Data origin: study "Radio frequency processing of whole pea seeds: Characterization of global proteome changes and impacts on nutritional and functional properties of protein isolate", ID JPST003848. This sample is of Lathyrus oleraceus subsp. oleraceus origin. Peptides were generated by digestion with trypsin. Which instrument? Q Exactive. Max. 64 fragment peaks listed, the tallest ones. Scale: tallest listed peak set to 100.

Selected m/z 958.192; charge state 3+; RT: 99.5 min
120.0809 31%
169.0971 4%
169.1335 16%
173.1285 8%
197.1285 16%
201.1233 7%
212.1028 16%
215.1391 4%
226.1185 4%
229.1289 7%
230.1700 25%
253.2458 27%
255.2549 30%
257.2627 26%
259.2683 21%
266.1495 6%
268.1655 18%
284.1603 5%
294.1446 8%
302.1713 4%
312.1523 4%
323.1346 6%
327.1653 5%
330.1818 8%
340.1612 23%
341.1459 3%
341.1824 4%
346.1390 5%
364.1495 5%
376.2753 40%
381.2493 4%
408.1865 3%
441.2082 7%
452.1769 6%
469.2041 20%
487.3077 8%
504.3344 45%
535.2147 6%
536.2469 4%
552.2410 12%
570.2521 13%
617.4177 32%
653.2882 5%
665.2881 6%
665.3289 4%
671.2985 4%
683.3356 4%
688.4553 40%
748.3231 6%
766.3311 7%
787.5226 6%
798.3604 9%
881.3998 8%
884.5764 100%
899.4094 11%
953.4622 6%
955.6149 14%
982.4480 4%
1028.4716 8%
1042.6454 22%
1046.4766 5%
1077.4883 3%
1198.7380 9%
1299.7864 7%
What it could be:
#1 (+42.01)-ATPNQETIDTFISITGVSAPVALQK(+229.16) - 90%
Mods: acetylation on the N-terminus and a TMT 6/10/11-plex tag on K25; Formula: C125[13C]4H211N30[15N]O42; Theoretical neutral mass: 2871.5432 Da; Intensity explained: 71%; Backbone bonds with an ion: 11 of 24; From protein: UBX domain-containing protein (KIW84_042067, A0A9D5AS47); Location: 2-26; Neutral mass: 2871.554 Da; Order not fixed by the main ion series: A1-P3, N4-I14, G16-V17
Ion assignments: y(1) at 376.2753, y(2) at 504.3344, y(3) at 617.4177, y(4) at 688.4553, y(5) at 787.5226, y(6) at 884.5764, y(7) at 955.6149, y(8) at 1042.6454, y(10) at 1198.7380, y(11) at 1299.7864, b(3) at 312.1523, y(2)-NH3 at 487.3077, b(3)-H2O at 294.1446, b(4)-H2O at 408.1865, b(5)-H2O at 536.2469, b(6)-H2O at 665.2881, b(7)-H2O at 766.3311, a(3) at 284.1603, AP internal at 169.0971, PV-CO internal at 169.1335, IS-CO internal at 173.1285, PV internal at 197.1285, IS internal at 201.1233, PN internal at 212.1028, TI internal at 215.1391, APV internal at 268.1655, SIT internal at 302.1713, PNQ internal at 340.1612, DTF-H2O internal at 346.1390, DTF internal at 364.1495, PVAL internal at 381.2493, TPNQ internal at 441.2082, PNQE internal at 469.2041, PNQET internal at 570.2521, PNQETI internal at 683.3356, imm. F at 120.0809, intact tag at 230.1700